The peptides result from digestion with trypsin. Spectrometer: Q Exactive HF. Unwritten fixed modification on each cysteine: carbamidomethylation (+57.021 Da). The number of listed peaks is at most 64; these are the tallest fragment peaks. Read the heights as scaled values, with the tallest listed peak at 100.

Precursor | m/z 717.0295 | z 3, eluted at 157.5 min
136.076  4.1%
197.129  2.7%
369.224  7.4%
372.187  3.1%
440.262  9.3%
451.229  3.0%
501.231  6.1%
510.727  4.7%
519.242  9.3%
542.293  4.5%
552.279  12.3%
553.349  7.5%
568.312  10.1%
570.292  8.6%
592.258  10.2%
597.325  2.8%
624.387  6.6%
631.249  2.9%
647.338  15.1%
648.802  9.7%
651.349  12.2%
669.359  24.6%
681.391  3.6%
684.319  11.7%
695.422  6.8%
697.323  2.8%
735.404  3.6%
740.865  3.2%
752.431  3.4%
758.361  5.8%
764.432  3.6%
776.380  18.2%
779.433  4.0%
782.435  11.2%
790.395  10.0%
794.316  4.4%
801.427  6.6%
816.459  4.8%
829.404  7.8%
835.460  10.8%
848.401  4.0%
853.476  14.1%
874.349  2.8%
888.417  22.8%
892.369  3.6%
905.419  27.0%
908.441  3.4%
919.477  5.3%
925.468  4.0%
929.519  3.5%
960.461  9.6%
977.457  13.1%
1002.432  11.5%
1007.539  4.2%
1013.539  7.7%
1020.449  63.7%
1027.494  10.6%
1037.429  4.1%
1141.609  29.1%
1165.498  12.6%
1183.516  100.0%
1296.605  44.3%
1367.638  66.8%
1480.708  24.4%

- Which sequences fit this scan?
  1. TPNGSIVIALYDEEKEQDK	almost certain

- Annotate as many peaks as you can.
  519.242 (y4); 647.338 (y5 +K); 776.380 (y6 +E); 905.419 (y7 +E); 1020.449 (y8 +D); 510.727 (y8 2+); 1183.516 (y9 +Y); 592.258 (y9 2+); 1296.605 (y10 +L); 648.802 (y10 2+); 1367.638 (y11 +A); 684.319 (y11 2+); 1480.708 (y12 +I); 740.865 (y12 2+); 790.395 (y13 2+ +V); 570.292 (b6); 669.359 (b7 +V); 782.435 (b8 +I); 853.476 (b9 +A); 372.187 (y3-H2O); 501.231 (y4-H2O); 758.361 (y6-H2O); 1002.432 (y8-H2O); 1165.498 (y9-H2O); 552.279 (b6-H2O); 651.349 (b7-H2O); 764.432 (b8-H2O); 835.460 (b9-H2O); 542.293 (a6); 568.312 (internal PNGSIV); 136.076 (imm(Y))

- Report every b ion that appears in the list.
  b6, b7, b8 and b9.

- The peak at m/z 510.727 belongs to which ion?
  The peak at m/z 510.727 is y8 2+: the last 8 residues (DEEKEQDK), charge 2+.

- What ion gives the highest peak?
  m/z 1183.516 is labelled y9, which refers to the last 9 residues (YDEEKEQDK), charge 1+.

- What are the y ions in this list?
  y4, y5, y6, y7, y8, y9, y10, y11, y12 and y13.